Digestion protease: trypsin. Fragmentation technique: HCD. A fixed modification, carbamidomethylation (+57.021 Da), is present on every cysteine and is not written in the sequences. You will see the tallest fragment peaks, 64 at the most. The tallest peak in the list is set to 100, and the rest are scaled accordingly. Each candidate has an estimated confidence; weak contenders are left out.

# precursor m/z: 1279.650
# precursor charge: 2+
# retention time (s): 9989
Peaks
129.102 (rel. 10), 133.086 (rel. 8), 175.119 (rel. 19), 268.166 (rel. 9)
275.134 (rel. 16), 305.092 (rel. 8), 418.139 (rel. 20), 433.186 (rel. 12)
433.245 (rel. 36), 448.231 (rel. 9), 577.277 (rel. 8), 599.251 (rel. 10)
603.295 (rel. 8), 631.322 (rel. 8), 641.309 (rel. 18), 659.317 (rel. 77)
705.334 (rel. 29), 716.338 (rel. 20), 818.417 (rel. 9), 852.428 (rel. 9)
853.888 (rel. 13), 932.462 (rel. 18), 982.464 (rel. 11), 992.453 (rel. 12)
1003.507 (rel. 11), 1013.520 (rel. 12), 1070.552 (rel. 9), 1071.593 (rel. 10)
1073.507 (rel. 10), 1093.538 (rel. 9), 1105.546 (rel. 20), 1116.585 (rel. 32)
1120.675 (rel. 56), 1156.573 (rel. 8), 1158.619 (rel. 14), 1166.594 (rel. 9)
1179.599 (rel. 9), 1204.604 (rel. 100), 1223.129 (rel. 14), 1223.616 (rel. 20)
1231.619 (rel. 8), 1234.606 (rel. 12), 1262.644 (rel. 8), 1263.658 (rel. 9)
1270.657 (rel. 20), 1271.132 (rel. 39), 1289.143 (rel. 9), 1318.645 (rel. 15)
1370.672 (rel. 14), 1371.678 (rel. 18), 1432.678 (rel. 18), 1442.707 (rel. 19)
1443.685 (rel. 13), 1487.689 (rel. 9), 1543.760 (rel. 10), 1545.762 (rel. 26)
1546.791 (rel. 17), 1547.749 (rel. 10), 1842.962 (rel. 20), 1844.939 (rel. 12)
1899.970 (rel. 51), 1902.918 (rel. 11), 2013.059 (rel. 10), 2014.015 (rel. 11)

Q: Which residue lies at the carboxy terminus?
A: Residue: arginine (R).

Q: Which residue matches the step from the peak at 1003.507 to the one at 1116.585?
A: The spacing comes out at 113.078. That corresponds to leucine or isoleucine (L/I), residue mass 113.084.

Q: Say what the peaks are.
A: 175.119 y1 +R; 448.231 y3 +CL; 577.277 y4 +E; 705.334 y6 +GA; 818.417 y7 +L; 932.462 y8 +N; 1003.507 y9 +A; 1116.585 y10 +L; 1231.619 y11 +D; 1318.645 y12 +S; 1432.678 y13 +N; 1545.762 y14 +L; 1842.962 y17 +PSI; 1899.970 y18 +G; 2013.059 y19 +I; 1179.599 y22 2+ +GCK; 1223.129 y23 2+ +S; 418.139 b4; 659.317 b6 +KI; 716.338 b7 +G; 1013.520 b10 +PSI; 1442.707 b14; 641.309 b6-H2O; 1223.616 b12-NH3; 631.322 a6; 1270.657 prec-H2O 2+; 1271.132 prec-NH3 2+; 268.166 IGP internal; 305.092 SGC internal; 433.186 SGCK internal

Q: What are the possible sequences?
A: [Acetyl]-ASGCKIGPSILNSDLANLGAECLR [very likely]

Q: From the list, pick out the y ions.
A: y1, y3, y4, y6, y7, y8, y9, y10, y11, y12, y13, y14, y17, y18, y19, y22 and y23.

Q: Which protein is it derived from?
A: Ribulose-phosphate 3-epimerase (RPE, Q96AT9), residues 2 to 25.

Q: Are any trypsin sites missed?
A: 1 (after K5).

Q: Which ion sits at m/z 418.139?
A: The signal at m/z 418.139 corresponds to b4, namely the first 4 residues (ASGC), charge 1+.